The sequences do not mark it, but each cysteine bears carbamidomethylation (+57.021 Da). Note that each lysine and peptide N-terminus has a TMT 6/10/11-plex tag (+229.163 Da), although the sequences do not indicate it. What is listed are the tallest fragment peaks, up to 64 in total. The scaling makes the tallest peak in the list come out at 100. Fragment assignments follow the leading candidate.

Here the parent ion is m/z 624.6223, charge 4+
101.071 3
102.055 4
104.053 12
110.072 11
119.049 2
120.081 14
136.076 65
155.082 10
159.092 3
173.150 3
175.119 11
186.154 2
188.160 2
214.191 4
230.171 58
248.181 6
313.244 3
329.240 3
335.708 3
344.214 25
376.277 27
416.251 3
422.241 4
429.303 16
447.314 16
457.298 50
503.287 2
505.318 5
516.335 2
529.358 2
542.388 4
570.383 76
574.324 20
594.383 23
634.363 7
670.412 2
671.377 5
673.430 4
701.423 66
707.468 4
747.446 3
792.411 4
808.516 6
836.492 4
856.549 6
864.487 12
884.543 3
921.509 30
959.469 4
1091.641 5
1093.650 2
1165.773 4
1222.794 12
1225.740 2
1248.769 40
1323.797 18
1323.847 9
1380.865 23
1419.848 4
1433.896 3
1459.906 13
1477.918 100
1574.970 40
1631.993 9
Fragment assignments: 376.277 [y1], 447.314 [y2], 594.383 [y3], 707.468 [y4], 808.516 [y5], 1165.773 [y6], 1222.794 [y7], 1323.847 [y8], 1380.865 [y9], 1477.918 [y10], 1574.970 [y11], 1631.993 [y12], 344.214 [b1], 457.298 [b2], 570.383 [b3], 701.423 [b4], 864.487 [b5], 921.509 [b6], 1459.906 [y10-H2O], 429.303 [a2], 542.388 [a3], 673.430 [a4], 836.492 [a5], 155.082 [internal-GP], 516.335 [internal-TGK], 670.412 [internal-PGTGK], 104.053 [imm M], 120.081 [imm F], 136.076 [imm Y], 230.171 [tag ion]
Likeliest peptide: NILMYGPPGTGKTLFAK
Certainty: secure
PTMs: only the fixed ones; Monoisotopic mass: 2494.4590 Da; Backbone bonds with an ion: 16 of 16; Protein: ATPase family AAA domain-containing protein 3A (ATAD3A, Q9NVI7); Protein positions: 347-363; Protein's organism: Homo sapiens

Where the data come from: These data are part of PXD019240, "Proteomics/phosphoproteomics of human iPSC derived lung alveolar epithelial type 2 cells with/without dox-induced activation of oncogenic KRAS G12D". Species: Homo sapiens. Cleavage enzyme: trypsin. Instrument of acquisition: Q Exactive HF-X. Fragments with a clear isotope pattern were recalculated as singly charged ions.